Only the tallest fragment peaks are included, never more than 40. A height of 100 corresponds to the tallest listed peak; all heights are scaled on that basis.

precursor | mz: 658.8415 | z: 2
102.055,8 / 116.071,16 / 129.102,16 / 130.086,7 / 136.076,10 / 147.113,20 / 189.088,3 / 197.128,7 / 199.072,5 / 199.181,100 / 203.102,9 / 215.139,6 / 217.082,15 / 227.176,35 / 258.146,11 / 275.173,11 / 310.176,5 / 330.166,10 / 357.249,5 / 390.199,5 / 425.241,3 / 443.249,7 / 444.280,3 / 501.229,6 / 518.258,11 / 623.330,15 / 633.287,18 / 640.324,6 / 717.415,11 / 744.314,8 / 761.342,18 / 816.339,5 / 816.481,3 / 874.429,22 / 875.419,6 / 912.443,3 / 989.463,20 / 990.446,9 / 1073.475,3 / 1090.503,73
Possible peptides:
#1 LITDLQDQN[Deamidated]QK (confidence 0.95)
#2 LITDLQDQNQ[Deamidated]K (confidence 0.05)
Localization is not certain.
PTMs: deamidation on N9
Calculated mass: 1315.6620 Da
Bonds covered: 9 of 10
Protein match: Kinesin-1 heavy chain (KIF5B, P33176)
Protein's organism: Homo sapiens
Measured neutral mass: 1315.668 Da
Order taken from the database: none
Fragment annotation, taking the likeliest candidate: 147.113 y1, 275.173 y2, 390.199 y3, 518.258 y4, 633.287 y5, 761.342 y6, 874.429 y7, 989.463 y8, 1090.503 y9, 227.176 b2, 443.249 b4, 129.102 y1-H2O, 130.086 y1-NH3, 258.146 y2-NH3, 501.229 y4-NH3, 744.314 y6-NH3, 1073.475 y9-NH3, 425.241 b4-H2O, 199.181 a2, 189.088 int(TD-CO), 197.128 int(IT-H2O), 199.072 int(TD-H2O), 215.139 int(IT), 217.082 int(TD), 330.166 int(ITD)

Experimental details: Sample from Homo sapiens. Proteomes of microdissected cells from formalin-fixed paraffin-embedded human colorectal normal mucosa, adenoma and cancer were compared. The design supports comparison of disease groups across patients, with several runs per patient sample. Sample details: material: colorectal tissue, microdissected cells (FFPE); clinical group: adenoma. Protease used: trypsin. Method used for fragmentation: HCD.